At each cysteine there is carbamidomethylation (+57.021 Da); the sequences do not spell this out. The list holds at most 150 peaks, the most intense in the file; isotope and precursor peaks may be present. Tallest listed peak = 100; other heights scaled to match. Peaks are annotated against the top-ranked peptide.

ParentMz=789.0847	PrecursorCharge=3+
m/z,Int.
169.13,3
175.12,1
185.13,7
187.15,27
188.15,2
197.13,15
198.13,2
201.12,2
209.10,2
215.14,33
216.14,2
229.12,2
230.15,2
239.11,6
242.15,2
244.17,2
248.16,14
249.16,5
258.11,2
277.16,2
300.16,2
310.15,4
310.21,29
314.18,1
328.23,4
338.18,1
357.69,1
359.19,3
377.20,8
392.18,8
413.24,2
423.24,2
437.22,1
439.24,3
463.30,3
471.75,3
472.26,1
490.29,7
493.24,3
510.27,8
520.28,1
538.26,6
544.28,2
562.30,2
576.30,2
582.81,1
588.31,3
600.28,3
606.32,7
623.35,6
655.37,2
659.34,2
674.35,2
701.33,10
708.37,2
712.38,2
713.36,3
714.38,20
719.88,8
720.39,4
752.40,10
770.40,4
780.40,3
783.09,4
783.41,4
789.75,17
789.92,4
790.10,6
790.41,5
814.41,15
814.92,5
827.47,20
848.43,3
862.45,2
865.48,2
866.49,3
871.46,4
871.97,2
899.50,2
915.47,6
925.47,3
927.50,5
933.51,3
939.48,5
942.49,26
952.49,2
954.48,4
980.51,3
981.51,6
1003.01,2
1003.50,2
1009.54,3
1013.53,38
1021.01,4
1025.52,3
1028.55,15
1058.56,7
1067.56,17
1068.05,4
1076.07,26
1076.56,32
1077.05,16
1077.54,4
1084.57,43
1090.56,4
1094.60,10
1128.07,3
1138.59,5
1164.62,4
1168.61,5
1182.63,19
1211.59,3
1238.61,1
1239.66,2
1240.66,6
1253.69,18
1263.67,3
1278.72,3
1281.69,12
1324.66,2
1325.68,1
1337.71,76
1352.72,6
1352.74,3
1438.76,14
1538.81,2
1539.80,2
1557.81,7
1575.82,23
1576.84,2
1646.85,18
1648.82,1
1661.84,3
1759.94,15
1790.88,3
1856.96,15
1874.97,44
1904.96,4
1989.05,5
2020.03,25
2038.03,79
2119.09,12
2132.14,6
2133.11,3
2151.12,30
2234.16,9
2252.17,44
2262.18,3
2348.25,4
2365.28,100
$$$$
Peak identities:
y2 +TK	248.16
y3 +E	377.20
y4 +I	490.29
y5^2 +H	314.18
y6 +S	714.38
y6^2	357.69
y7 +L	827.47
y8 +D	942.49
y8^2	471.75
y9 +A	1013.53
y10 +A	1084.57
y12 +GV	1240.66
y13 +P	1337.71
y14 +T	1438.76
y14^2	719.88
y15 +H	1575.82
y16 +A	1646.85
y17 +I	1759.94
y18 +D	1874.97
y19 +Y	2038.03
y20 +L	2151.12
y20^2	1076.07
y21 +T	2252.17
b2 +LT	215.14
b3 +L	328.23
b5 +YD	606.32
b8 +IAH	927.50
b9 +T	1028.55
b11 +PG	1182.63
b12 +V	1281.69
b13 +A	1352.72
b14^2 +A	712.38
b19	1989.05
y2-H2O	230.15
y3-H2O	359.19
y8-NH3	925.47
y15-H2O	1557.81
y18-H2O	1856.96
y19-H2O	2020.03
y20-H2O	2133.11
y21-H2O	2234.16
b2-H2O	197.13
b3-H2O	310.21
b5-H2O	588.31
b11-H2O^2	582.81
b12-H2O	1263.67
a2	187.15
a8	899.50
a12	1253.69
precursor-H2O^3	783.09
internal-IA	185.13
internal-LS	201.12
internal-AH	209.10
internal-DI	229.12
internal-HT	239.11
internal-VAA	242.15
internal-LY-CO	249.16
internal-AAD	258.11
internal-LY	277.16
internal-DIA	300.16
internal-AHT	310.15
internal-LSH	338.18
internal-LYD	392.18
internal-IAHT	423.24
a2 13C	188.15
b2-H2O 13C	198.13
b2 13C	216.14
Top candidate: LTLYDIAHTPGVAADLSHIETK (firm)
Modifications: none | Elemental formula: C106H169N27O34 | Calculated monoisotopic mass: 2364.2325 Da | Matched intensity: 65% | Bonds covered: 20 of 21 | Protein: Malate dehydrogenase, mitochondrial (MDH2, P40926) | Protein positions: 53-74

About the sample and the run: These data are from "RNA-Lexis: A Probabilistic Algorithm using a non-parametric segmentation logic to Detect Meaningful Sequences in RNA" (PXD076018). Species of origin: Homo sapiens. The protein sample was treated with trypsin for digestion. Acquisition instrument: Orbitrap Exploris 480. Fragments with a clear isotope pattern were recalculated as singly charged ions.